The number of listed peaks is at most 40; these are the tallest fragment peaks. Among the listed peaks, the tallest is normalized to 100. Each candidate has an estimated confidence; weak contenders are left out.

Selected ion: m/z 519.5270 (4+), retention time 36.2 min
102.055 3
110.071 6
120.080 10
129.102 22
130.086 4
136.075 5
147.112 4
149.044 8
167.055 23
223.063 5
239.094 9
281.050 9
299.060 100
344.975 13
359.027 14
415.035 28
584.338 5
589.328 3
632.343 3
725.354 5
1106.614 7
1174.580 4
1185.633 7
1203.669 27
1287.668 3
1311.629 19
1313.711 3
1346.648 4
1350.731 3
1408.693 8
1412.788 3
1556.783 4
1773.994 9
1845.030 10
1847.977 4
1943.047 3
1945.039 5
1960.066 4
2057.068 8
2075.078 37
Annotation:
ion	m/z
y10	1106.614
y11 +P	1203.669
y12 +F	1350.731
y16	1773.994
y17 +A	1845.030
y18 +D	1960.066
b7	725.354
y18-NH3	1943.047
p	2075.078
imm. H	110.071
imm. F	120.080
Hits: {"DDAPRAVFPSIVGRPRHQG": "90%"}
PTMs: none
Molecular formula: C90H143N31O26
Calculated monoisotopic mass: 2074.0821 Da
Intensity explained: 27%
Bond coverage: 6 of 18
Neutral mass: 2074.079 Da

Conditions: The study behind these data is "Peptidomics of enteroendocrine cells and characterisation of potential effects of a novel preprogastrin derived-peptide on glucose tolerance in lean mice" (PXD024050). The biological source of the sample is Mus musculus. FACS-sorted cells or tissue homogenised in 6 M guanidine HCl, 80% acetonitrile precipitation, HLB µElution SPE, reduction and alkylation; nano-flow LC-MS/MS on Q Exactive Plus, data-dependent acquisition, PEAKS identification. No protease step here; the peptides were measured undigested.